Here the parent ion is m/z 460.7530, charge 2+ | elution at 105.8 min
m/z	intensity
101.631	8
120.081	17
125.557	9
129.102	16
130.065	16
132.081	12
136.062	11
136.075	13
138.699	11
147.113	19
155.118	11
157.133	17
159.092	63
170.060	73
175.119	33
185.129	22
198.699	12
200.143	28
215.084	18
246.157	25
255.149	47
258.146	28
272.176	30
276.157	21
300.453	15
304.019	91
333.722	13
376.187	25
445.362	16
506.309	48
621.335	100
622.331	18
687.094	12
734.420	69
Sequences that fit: {"WLDFIAR": "99%"}
Mods: none
Molecular formula: C45H65N11O10
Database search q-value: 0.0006
Observed mass: 919.491 Da
Assigned peaks: 175.119 is y1, 246.157 is y2, 506.309 is y4, 621.335 is y5, 734.420 is y6, 272.176 is a2, 376.187 is int(LDF), 120.081 is F immonium, 159.092 is W immonium

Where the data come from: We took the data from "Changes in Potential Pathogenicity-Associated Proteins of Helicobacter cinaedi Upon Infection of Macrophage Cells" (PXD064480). The sample was taken from Helicobacter cinaedi CCUG 18818 = ATCC BAA-847. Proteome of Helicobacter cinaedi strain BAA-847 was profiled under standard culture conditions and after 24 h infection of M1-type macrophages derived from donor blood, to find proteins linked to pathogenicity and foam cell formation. Experimental condition: strain: ATCC BAA-847. Proteins were digested with trypsin. Spectra were acquired on Q Exactive HF.